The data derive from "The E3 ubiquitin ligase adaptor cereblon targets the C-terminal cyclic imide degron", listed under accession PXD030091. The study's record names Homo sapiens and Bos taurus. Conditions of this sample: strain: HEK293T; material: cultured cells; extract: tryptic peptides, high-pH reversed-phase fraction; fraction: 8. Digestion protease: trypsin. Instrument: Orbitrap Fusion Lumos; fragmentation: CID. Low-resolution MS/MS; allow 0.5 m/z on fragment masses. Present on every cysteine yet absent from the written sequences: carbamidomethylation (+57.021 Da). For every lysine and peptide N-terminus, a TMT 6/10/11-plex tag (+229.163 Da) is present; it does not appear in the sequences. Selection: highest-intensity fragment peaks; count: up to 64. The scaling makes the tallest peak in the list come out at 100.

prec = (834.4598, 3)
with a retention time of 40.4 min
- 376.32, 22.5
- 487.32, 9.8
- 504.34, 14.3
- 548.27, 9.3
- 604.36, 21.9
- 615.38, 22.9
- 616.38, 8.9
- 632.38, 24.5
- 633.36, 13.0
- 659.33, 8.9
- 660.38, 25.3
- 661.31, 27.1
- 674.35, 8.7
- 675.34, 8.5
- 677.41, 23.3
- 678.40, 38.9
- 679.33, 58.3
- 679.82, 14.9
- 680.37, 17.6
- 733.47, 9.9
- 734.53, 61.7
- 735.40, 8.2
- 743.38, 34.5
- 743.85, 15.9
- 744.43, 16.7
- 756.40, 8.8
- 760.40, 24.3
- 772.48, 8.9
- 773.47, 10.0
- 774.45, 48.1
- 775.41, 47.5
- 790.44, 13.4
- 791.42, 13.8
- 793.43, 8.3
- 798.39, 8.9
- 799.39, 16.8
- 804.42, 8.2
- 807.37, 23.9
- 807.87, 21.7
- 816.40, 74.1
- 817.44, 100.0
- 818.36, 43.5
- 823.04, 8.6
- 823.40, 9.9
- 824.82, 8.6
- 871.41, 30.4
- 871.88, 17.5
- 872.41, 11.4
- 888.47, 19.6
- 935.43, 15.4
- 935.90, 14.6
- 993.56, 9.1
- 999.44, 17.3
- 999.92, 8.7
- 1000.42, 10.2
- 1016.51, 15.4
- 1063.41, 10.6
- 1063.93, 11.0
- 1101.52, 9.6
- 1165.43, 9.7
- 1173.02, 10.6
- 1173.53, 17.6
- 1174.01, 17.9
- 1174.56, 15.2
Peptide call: EKEQQQQQQQQQQK
ID confidence: 99%
Modified residues: only the fixed ones; Theoretical neutral mass: 2500.3602 Da; Mass error: -1.1 ppm; Residues the ladder does not order: E1-Q5
Ion assignments: y1 +K at 376.32 | y2 +Q at 504.34 | y3 +Q at 632.38 | y4 +Q at 760.40 | y5 +Q at 888.47 | y6 +Q at 1016.51 | b5 at 1101.52 | b7^2 +QQ at 679.33 | b8^2 +Q at 743.38 | b9^2 +Q at 807.37 | b10^2 +Q at 871.41 | b11^2 +Q at 935.43 | b8-18^2 at 734.53 | a3 at 817.44 | b4^2 or y2-17 at 487.32 | b6^2 or y3-17 at 615.38 | b12^2 or y6-17 at 999.44 | y3 13C at 633.36